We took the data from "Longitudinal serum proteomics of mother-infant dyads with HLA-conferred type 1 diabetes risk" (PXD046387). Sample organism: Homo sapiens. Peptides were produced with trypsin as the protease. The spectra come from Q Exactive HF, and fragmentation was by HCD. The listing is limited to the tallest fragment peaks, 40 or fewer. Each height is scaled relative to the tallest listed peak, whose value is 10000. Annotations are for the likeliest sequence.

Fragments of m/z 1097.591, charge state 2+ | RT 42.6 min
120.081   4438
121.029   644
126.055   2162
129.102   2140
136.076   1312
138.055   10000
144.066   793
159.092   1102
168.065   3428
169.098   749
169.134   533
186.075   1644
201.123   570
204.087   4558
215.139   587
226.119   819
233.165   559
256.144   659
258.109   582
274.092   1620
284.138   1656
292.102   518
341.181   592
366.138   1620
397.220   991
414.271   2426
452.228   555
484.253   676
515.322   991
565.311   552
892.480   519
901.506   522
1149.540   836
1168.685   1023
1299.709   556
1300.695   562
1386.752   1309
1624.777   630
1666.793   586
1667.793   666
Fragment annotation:
ion	m/z
y4	414.27
y5	515.32
y8	901.51
y11	1168.69
y12	1299.71
y13	1386.75
b3	341.18
y1-H2O	129.10
b2-H2O	226.12
imm(W)	159.09
Proposed peptide: [Carbamyl]-SLPAPWLSMAPVSWITPGLK, tentative, 40%